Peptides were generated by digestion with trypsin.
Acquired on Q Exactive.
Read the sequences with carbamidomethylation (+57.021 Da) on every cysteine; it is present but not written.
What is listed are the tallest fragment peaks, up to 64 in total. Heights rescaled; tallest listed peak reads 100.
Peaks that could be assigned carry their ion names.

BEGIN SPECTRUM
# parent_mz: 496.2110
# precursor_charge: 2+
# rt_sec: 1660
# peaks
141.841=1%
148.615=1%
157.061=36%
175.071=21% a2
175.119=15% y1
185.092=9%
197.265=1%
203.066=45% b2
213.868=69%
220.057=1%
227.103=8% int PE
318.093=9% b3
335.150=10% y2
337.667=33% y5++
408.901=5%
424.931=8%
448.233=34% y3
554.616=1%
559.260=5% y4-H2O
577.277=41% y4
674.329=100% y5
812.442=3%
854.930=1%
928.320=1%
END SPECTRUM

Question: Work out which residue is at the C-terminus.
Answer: Arginine, R.

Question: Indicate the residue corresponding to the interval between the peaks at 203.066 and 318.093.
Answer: Between the peaks lies a gap of 115.027, matching aspartate (D), for which the residue mass is 115.027.

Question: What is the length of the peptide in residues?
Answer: The peptide is 8 residues long.

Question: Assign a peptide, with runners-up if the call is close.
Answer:
1. SDDPEICR | confident, 99%

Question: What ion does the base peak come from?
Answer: The signal at m/z 674.329 corresponds to y5, namely the last 5 residues (PEICR), charge 1+.

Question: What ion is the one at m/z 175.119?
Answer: What appears at m/z 175.119 is y1, namely the last residue (R), charge 1+.

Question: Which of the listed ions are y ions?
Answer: y1, y2, y3, y4 and y5.

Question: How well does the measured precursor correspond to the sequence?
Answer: The theoretical m/z is 496.2111, which gives an error of -0.2 ppm.